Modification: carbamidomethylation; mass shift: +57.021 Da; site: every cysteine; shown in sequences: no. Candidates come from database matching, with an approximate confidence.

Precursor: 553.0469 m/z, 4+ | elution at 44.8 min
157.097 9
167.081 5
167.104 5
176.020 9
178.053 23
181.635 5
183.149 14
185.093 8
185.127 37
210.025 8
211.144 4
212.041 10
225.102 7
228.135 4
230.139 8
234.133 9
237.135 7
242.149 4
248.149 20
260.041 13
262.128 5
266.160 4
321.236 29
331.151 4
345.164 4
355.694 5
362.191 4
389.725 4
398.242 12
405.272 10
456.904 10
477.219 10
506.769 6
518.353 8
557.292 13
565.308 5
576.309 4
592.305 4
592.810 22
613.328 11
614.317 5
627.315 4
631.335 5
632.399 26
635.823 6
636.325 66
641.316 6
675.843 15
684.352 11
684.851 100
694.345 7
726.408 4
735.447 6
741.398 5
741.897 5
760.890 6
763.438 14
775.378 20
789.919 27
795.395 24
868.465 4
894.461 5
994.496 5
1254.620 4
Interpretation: EK[Label:13C(6)15N(2)]NDK[Label:13C(6)15N(2)]PLPSATAR[Label:13C(6)15N(4)]PNTFMR[Label:13C(6)15N(4)], probability 0.99
PTMs: a heavy SILAC label on K2, a heavy SILAC label on K5, a heavy SILAC label on R13 and a heavy SILAC label on R19 | Calculated monoisotopic mass: 2208.1559 Da | Mass error: +1.2 ppm | Protein's organism: Homo sapiens
Matched peaks: 684.851 = y12^2+ | 636.325 = y11^2+ | 185.127 = y1 | 789.919 = y14^2+ | 592.810 = y10^2+ | 248.149 = b2-18 | 775.378 = y6 | 675.843 = y12-18^2+ | 183.149 = internal-PL-28 | 557.292 = y9^2+ | 613.328 = b5-18 | 477.219 = b4-18 | 456.904 = y12^3+ | 157.097 = internal-PS-28 | 185.093 = internal-PS | 506.769 = y8^2+ | 741.897 = y13^2+ M+1 | 167.081 = internal-PS-18 | 614.317 = b5-17 | 741.398 = y13^2+ | 631.335 = b5 | 355.694 = b6-18^2+ | 627.315 = y11-18^2+ | 1254.620 = y11-17 | 331.151 = y5-17^2+ | 266.160 = b2 | 211.144 = internal-PL | 362.191 = b3-18

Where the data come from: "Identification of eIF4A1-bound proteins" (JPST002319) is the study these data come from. Material from Homo sapiens was analysed. Recorded for this sample: strain: HEK293; material: cells; extract: streptavidin pulldown; silac mix: light naive cells vs heavy SBP-tagged eIF4A1-expressing cells. Digestion was done with trypsin. The data come from Q Exactive.